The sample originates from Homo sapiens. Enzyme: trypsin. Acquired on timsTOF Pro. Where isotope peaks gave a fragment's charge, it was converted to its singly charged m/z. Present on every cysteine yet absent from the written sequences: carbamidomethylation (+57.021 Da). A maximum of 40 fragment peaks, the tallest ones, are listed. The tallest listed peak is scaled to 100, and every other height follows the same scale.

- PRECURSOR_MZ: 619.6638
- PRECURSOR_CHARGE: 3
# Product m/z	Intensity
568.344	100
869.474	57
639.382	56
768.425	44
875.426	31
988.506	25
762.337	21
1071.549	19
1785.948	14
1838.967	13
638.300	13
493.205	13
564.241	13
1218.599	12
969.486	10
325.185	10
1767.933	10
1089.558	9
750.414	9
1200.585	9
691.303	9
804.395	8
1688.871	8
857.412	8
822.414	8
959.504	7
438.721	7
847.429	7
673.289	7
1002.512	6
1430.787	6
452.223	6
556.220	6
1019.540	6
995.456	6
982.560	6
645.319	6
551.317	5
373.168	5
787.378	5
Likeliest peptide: APEEHPTLLTEAPLNPK (high, 99%)
Modifications: none
Theoretical neutral mass: 1855.9680 Da
Precursor mass error: +0.9 ppm
Matched intensity: 82%
Bonds covered: 10 of 16
Specificity: one end was not made by the enzyme
Labelled peaks:
mz,ion
568.34,y5
639.38,y6
768.43,y7
869.47,y8
982.56,y9
1430.79,y13
1688.87,y15
1785.95,y16
564.24,b5
762.34,b7
875.43,b8
988.51,b9
1089.56,b10
1218.60,b11
645.32,b12 2+
551.32,y5-NH3
750.41,y7-H2O
1767.93,y16-H2O
857.41,b8-H2O
1071.55,b10-H2O
1200.59,b11-H2O
847.43,b16-NH3 2+
325.19,int(PLN)
493.21,int(PEEH)
691.30,int(PEEHPT)